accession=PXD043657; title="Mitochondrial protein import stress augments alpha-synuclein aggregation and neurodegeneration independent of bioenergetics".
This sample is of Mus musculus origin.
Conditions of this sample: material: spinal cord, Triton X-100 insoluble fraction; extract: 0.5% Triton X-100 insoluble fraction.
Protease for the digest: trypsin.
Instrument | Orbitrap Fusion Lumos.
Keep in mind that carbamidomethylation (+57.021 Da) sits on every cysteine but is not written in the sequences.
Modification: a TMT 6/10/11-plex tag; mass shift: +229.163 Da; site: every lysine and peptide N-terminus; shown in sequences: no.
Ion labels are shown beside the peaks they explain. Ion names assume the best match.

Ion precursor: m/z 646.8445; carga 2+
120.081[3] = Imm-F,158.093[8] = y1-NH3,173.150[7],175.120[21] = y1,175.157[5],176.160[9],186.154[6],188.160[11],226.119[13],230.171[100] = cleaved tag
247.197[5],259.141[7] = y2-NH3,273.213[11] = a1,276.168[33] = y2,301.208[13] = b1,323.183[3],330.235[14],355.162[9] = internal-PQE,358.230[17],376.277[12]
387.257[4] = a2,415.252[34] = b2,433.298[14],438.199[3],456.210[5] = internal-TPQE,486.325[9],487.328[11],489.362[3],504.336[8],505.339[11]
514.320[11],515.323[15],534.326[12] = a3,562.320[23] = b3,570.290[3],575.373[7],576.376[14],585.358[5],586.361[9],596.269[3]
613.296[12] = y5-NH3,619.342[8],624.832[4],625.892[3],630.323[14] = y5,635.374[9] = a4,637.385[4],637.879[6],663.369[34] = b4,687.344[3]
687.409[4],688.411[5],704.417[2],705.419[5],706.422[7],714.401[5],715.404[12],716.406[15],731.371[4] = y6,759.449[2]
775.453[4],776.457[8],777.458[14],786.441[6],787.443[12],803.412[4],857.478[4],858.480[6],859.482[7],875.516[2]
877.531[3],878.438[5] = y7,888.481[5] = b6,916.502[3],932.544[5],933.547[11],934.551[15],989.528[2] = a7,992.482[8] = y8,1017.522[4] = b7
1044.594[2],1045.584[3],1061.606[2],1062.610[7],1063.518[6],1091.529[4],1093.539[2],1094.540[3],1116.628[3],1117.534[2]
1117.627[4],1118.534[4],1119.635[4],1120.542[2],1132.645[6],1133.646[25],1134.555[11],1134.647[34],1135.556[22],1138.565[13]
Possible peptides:
1. ANFTPQETR (prob. 99%)
PTMs: only the fixed ones; Formula: C53[13C]4H90N15[15N]O18; Monoisotopic mass: 1291.6724 Da; Mass error: +1.6 ppm; Intensity explained: 40%; Backbone bonds with an ion: 7 of 8; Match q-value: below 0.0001; From protein: Breast carcinoma-amplified sequence 1 homolog (Bcas1, Q80YN3); Location: 372-380; Species: Mus musculus; Measured neutral mass: 1291.674 Da; Order not shown by the fragments: P5-Q6